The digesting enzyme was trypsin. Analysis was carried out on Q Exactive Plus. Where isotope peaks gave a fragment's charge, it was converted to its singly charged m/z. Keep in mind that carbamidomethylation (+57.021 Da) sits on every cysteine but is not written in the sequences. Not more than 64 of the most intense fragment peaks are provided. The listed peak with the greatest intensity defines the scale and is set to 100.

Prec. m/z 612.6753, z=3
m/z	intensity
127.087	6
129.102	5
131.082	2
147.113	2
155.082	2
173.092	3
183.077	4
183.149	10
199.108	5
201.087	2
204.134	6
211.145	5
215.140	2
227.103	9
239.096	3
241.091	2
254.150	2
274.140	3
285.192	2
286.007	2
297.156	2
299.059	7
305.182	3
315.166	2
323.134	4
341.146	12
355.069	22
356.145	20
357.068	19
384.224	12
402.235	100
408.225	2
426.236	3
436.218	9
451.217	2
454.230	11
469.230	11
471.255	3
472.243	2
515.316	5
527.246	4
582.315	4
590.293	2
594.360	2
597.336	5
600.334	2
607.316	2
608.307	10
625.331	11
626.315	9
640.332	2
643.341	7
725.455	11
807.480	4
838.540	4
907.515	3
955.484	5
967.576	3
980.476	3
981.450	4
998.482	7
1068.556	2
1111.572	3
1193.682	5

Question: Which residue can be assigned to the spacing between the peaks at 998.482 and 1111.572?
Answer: The two peaks differ by 113.090; this matches leucine or isoleucine (L/I), residue mass 113.084.

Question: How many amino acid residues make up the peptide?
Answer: Its length is 17 residues.

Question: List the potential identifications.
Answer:
  EAGTLK[+43.0058]PEELLPIPTGK: 0.90

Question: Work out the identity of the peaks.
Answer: 129.102: y_1-H2O, 147.113: y_1, 173.092: a_2, 183.077: b_2-H2O, 183.149: internal LP-CO, 199.108: internal PT, 201.087: b_2, 204.134: y_2, 211.145: internal LP, 215.140: internal TL, 227.103: internal PE, 285.192: internal LK[+43.0058], 305.182: y_3, 341.146: b_4-H2O, 356.145: internal PEE, 384.224: y_4-H2O, 402.235: y_4, 454.230: b_5-H2O, 469.230: internal PEEL, 472.243: b_5, 515.316: y_5, 527.246: internal K[+43.0058]PEE, 582.315: internal PEELL, 594.360: y_6-H2O, 597.336: y_11++, 625.331: b_6-H2O, 626.315: b_6-NH3, 643.341: b_6, 725.455: y_7, 838.540: y_8, 967.576: y_9, 980.476: b_9-H2O, 981.450: b_9-NH3, 998.482: b_9, 1111.572: b_10, 1193.682: y_11

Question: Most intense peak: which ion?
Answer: For m/z 402.235, the assignment is y_4: the last 4 residues (PTGK), charge 1+.

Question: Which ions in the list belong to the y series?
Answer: y1, y2, y3, y4, y5, y7, y8, y9 and y11.

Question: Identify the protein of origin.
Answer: 2-oxoglutarate carboxylase large subunit (cfiA, A0A072ZGL4), residues 448 to 464 (shared; other genes: 3).